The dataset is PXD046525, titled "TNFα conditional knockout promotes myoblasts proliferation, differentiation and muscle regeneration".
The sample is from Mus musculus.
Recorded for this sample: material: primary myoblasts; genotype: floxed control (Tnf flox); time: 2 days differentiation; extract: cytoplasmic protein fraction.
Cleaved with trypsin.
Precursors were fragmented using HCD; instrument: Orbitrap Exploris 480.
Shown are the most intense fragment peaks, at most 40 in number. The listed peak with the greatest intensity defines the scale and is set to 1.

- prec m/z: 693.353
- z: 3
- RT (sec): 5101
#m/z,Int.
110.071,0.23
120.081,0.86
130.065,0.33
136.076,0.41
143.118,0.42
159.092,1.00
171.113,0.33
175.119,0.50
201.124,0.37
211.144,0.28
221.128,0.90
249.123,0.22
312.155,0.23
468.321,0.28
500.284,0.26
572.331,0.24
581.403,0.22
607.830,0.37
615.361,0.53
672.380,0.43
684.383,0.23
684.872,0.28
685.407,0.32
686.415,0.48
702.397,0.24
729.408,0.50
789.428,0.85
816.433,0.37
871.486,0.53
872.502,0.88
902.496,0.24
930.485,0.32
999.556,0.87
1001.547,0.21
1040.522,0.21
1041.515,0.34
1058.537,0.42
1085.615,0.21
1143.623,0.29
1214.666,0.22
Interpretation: VTEILDYWGANSGPLTWR [high]
Bonds covered: 7 of 17; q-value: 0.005; Stretches of unproven order: V1-T2, E3-W8, G9-A10, P14-W17
Peaks accounted for: 159.092 -> Imm-W | 175.119 -> y1 | 729.408 -> y6 | 672.380 -> y5 | 1058.537 -> y10 | 136.076 -> Imm-Y | 201.124 -> b2 | 816.433 -> y7 | 1041.515 -> y10-NH3 | 930.485 -> y8 | 312.155 -> b3-H2O | 1040.522 -> y10-H2O